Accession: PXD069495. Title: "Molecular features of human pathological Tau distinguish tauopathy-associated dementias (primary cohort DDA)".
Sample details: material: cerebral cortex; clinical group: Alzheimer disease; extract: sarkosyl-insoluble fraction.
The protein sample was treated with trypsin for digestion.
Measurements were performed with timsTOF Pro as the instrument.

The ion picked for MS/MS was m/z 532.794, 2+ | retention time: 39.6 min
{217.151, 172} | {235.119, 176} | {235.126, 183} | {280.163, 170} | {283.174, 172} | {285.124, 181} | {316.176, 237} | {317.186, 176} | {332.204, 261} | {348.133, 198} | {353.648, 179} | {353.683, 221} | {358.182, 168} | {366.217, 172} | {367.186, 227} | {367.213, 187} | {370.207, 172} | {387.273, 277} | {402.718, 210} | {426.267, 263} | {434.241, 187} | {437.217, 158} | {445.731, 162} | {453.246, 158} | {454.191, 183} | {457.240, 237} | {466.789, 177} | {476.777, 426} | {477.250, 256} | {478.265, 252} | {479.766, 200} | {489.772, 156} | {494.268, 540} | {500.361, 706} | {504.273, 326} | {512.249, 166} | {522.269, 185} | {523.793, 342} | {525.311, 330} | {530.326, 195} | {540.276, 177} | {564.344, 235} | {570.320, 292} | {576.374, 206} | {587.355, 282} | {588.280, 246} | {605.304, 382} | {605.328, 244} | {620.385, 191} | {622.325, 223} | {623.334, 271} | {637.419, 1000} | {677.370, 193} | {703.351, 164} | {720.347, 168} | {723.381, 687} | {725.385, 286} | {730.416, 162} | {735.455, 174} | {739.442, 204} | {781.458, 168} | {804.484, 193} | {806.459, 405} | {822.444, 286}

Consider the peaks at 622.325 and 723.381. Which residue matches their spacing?
It works out to 101.056, which fits threonine (T) (residue mass 101.048).

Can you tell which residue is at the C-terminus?
Histidine (H)

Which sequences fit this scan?
ELVTQQLPH, probability 0.99

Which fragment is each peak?
y3+ at 366.217 | y4+ at 494.268 | y5+ at 622.325 | y6+ at 723.381 | y7+ at 822.444 | y2-H2O+ at 235.119 | y4-NH3+ at 477.250 | y5-NH3+ at 605.304 | y6-NH3++ at 353.683 | y7-H2O++ at 402.718 | p-H2O++ at 523.793 | int(QQL) at 370.207 | int(VTQQ) at 457.240